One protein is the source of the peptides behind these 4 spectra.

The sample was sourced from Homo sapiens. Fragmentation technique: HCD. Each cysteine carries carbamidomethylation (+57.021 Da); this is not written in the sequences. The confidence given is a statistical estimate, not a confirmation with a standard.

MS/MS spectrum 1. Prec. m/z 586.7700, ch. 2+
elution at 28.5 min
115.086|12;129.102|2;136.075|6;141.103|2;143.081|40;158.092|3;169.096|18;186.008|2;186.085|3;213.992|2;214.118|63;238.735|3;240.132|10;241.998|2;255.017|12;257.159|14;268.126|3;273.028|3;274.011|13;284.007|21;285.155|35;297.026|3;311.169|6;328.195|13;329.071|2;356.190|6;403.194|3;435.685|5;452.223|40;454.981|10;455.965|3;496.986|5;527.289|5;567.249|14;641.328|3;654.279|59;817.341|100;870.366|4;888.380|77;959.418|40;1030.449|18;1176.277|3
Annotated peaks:
mz,ion
452.223,y4
567.249,y5 +D
654.279,y6 +S
817.341,y7 +Y
888.380,y8 +A
959.418,y9 +A
1030.449,y10 +A
143.081,b2 +AA
214.118,b3 +A
285.155,b4 +A
356.190,b5 +A
158.092,y1-17
870.366,y8-18
435.685,y8-18^2
115.086,a2
257.159,a4
328.195,a5
136.075,imm(Y)
Assignment: AAAAAYSDGYGR
Reliability: 0.99

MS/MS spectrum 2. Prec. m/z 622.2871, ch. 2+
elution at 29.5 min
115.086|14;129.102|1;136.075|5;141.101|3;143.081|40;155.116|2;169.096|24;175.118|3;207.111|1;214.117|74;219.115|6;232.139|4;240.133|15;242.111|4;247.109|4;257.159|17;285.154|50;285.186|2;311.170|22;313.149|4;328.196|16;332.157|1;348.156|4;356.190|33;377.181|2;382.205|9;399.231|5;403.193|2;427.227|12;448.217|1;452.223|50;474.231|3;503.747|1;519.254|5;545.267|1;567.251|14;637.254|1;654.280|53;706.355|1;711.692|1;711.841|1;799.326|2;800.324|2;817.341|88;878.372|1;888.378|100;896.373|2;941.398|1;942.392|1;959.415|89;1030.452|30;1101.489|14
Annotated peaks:
mz,ion
175.118,y1 +R
232.139,y2 +G
452.223,y4 +GY
567.251,y5 +D
654.280,y6 +S
817.341,y7 +Y
888.378,y8 +A
959.415,y9 +A
1030.452,y10 +A
1101.489,y11 +A
143.081,b2 +AA
214.117,b3 +A
285.154,b4 +A
356.190,b5 +A
427.227,b6 +A
637.254,y6-17
799.326,y7-18
941.398,y9-18
942.392,y9-17
115.086,a2
257.159,a4
328.196,a5
399.231,a6
377.181,internal AAAY
136.075,imm(Y)
Assignment: AAAAAAYSDGYGR
Reliability: 0.99

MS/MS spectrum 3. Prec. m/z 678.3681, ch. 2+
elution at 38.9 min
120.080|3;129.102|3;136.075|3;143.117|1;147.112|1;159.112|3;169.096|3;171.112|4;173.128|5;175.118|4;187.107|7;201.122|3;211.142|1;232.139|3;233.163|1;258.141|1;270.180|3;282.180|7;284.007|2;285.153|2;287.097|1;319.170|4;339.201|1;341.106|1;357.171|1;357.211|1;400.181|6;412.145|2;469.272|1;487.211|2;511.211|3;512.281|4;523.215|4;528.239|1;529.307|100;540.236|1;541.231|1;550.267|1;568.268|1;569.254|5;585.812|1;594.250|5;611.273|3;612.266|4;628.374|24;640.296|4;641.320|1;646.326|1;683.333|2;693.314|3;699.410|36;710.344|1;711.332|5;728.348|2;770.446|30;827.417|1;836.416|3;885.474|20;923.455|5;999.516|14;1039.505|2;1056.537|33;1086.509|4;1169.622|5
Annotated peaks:
mz,ion
175.118,y1 +R
232.139,y2 +G
319.170,y3 +S
529.307,y5 +PL
628.374,y6 +V
699.410,y7 +A
770.446,y8 +A
885.474,y9 +D
999.516,y10 +N
1056.537,y11 +G
1169.622,y12 +L
187.107,b2 +VS
357.211,b4 +LG
728.348,b8
827.417,b9 +V
512.281,y5-17
1039.505,y11-17
169.096,b2-18
282.180,b3-18
339.201,b4-18
568.268,b6-18
569.254,b6-17
640.296,b7-17
710.344,b8-18
711.332,b8-17
159.112,a2
143.117,internal LG-28
171.112,internal LG
173.128,internal SL-28
201.122,internal SL
211.142,internal PL
258.141,internal SLG
285.153,internal LGN
287.097,internal GND
400.181,internal LGND
Assignment: VSLGNDAAVPLSGR
Reliability: 0.99

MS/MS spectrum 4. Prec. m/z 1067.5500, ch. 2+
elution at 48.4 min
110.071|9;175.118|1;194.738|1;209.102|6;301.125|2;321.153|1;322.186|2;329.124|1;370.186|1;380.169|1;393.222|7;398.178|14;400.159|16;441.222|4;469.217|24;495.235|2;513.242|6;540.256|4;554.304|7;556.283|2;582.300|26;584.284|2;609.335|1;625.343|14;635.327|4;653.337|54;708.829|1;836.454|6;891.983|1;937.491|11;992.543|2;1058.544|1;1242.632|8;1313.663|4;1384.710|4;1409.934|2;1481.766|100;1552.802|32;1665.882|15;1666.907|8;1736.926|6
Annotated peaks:
mz,ion
175.118,y1 +R
609.335,y5
836.454,y8 +GAV
992.543,y10 +GV
1242.632,y12 +SY
1313.663,y13 +A
1384.710,y14 +A
1481.766,y15 +P
1552.802,y16 +A
1665.882,y17 +L
1736.926,y18 +A
937.491,y19^2 +H
398.178,b3 +PYH
469.217,b4 +A
582.300,b5 +L
653.337,b6 +A
321.153,y2-17
380.169,b3-18
635.327,b6-18
370.186,a3
441.222,a4
554.304,a5
625.343,a6
1058.544,prec-18^2
209.102,internal HA
301.125,internal YH
322.186,internal HAL
393.222,internal HALA
110.071,imm(H)
Assignment: PYHALAPAASYGVGAVASLYR
Reliability: 0.99

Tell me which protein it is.
RNA binding protein fox-1 homolog 2 (RBFOX2, O43251).

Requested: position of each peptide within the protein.
VSLGNDAAVPLSGR (237-250), AAAAAAYSDGYGR (343-355), AAAAAYSDGYGR (344-355), PYHALAPAASYGVGAVASLYR (361-381).

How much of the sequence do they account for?
12% coverage, from 48 of 390 residues.